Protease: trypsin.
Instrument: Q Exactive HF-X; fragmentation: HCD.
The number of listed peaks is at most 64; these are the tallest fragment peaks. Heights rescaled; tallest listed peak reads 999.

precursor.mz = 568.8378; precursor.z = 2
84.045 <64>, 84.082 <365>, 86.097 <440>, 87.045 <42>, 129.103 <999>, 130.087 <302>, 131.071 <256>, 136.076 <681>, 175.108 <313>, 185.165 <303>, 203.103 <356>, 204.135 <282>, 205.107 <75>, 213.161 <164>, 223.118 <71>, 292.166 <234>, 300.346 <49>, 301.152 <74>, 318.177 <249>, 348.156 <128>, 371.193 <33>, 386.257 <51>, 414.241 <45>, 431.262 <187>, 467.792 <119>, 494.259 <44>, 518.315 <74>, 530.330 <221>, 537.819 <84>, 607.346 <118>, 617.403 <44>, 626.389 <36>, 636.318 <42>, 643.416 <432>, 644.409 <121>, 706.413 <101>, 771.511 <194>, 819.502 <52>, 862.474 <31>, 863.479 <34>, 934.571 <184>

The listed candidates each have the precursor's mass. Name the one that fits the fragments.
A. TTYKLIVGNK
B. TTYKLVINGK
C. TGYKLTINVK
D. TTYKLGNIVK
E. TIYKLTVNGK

Candidate B: TTYKLVINGK. Series b and y, matched ions: 12 for A, 15 for B, 1 for C, 10 for D and 4 for E.

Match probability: 0.99
Fragment matches: 204.135 -> y2 | 318.177 -> y3 | 431.262 -> y4 | 530.330 -> y5 | 643.416 -> y6 | 771.511 -> y7 | 386.257 -> y7++ | 934.571 -> y8 | 467.792 -> y8++ | 518.315 -> y9++ | 203.103 -> b2 | 494.259 -> b4 | 607.346 -> b5 | 706.413 -> b6 | 819.502 -> b7 | 129.103 -> y1-H2O | 130.087 -> y1-NH3 | 301.152 -> y3-NH3 | 414.241 -> y4-NH3 | 626.389 -> y6-NH3 | 348.156 -> b3-H2O | 175.108 -> a2 | 185.165 -> int LV-CO | 213.161 -> int LV | 292.166 -> int YK | 84.082 -> imm(K-NH3) | 86.097 -> imm(L/I) | 136.076 -> imm(Y)